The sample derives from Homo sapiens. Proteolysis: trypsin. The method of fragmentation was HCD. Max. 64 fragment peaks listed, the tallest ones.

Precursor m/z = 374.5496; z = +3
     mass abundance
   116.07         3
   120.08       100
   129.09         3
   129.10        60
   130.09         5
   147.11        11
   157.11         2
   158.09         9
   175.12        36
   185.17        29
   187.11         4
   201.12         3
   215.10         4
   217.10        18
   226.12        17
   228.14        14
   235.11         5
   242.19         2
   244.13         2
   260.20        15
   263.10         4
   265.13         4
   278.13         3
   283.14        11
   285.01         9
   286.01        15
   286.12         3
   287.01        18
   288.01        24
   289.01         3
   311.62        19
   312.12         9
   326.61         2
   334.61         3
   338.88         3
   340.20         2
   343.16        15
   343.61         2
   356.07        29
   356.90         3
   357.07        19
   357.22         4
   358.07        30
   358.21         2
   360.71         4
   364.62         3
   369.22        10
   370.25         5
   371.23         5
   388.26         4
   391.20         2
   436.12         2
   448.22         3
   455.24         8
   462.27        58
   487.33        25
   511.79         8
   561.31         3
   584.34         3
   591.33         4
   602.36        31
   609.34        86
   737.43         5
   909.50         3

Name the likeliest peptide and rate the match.
#1 VLGDKFSSLR (99%)

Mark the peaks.
175.12 = y1, 462.27 = y4, 609.34 = y5, 737.43 = y6, 369.22 = y6^2+, 455.24 = y8^2+, 511.79 = y9^2+, 157.11 = y1-18, 158.09 = y1-17, 358.21 = y3-17, 591.33 = y5-18, 360.71 = y6-17^2+, 185.17 = a2, 242.19 = a3, 201.12 = int. SL, 217.10 = int. FS-18, 235.11 = int. FS, 244.13 = int. DK, 448.22 = int. GDKF, 120.08 = immonium F

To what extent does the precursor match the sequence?
From the calculated m/z, 374.5486, an error of +2.6 ppm follows.

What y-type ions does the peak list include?
y1, y4, y5, y6, y8 and y9.

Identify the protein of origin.
Archaemetzincin-1 (AMZ1, Q400G9), residues 466 to 475.

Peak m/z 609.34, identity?
m/z 609.34 is labelled y5, which refers to the last 5 residues (FSSLR), charge 1+.